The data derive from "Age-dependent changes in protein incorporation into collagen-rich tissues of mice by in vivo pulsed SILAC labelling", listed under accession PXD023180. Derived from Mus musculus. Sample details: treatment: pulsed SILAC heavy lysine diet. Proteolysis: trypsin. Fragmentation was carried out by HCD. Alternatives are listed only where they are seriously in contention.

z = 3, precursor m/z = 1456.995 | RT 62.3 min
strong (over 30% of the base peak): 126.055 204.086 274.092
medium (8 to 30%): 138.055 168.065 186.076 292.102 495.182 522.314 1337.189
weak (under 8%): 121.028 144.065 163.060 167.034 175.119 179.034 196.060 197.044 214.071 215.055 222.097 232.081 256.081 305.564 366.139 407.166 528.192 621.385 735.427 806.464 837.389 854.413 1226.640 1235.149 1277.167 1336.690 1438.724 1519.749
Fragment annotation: 138.055 ox HexNAc fragment, 144.065 ox HexNAc fragment, 168.065 ox HexNAc-2H2O, 175.119 y1, 186.076 ox HexNAc-H2O, 204.086 ox HexNAc, 366.139 ox HexHexNAc, 522.314 y4, 528.192 ox Hex2HexNAc, 621.385 y5, 735.427 y6, 806.464 y7, 1235.149 Y0^2+, 1336.690 Y1^2+, 1337.189 Y1^2+ isotope
Peptide: LGLSFNSITVMENGSLANVPHLR with an N-glycan of about 1899 Da, composition not settled, taking the precursor as the M+1 isotope peak
Probability: 0.90
Measured neutral mass: 4367.963 Da